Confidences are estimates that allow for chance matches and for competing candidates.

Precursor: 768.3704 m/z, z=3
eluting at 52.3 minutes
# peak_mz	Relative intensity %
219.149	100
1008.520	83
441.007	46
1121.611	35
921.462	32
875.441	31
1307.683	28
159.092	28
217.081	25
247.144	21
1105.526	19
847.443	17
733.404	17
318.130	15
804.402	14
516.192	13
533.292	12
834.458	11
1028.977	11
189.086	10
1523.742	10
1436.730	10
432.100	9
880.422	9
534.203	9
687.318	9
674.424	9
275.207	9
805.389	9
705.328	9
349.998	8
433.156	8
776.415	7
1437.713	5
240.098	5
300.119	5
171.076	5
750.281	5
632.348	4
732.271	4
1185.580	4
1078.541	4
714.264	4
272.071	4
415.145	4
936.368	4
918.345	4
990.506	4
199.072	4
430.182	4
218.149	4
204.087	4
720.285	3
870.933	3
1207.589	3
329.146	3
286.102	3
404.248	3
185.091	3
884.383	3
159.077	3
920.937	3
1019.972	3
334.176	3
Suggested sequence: FVSETDTSEWISSTTVEEKK, 99%
Mods: none | Elemental formula: C100H155N23O39 | Precursor neutral mass: 2302.089 Da | Order taken from the database: F1-V2, T5-T7, T15-V16
What each peak is: 159.092 imm. W, 171.076 int TS-H2O, 189.086 int TS, 199.072 int SE-H2O, 217.081 int SE, 219.149 a2, 247.144 b2, 275.207 y2, 300.119 int SET-H2O, 318.130 int SET, 334.176 b3, 404.248 y3, 433.156 int SETD, 533.292 y4, 733.404 y6, 804.402 y14-NH3^2, 834.458 y7, 920.937 y16^2, 990.506 y9-H2O, 1008.520 y9, 1019.972 y18-H2O^2, 1028.977 y18^2, 1121.611 y10, 1307.683 y11, 1436.730 y12, 1523.742 y13

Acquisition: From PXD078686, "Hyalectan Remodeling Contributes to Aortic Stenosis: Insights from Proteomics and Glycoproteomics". Origin (species): Homo sapiens. Recorded for this sample: material: aortic valve leaflet; extract: 4 M guanidine hydrochloride extract (core matrisome), deglycosylated. Cleavage enzyme: trypsin. The instrument in this experiment was Q Exactive HF; ions were fragmented by HCD.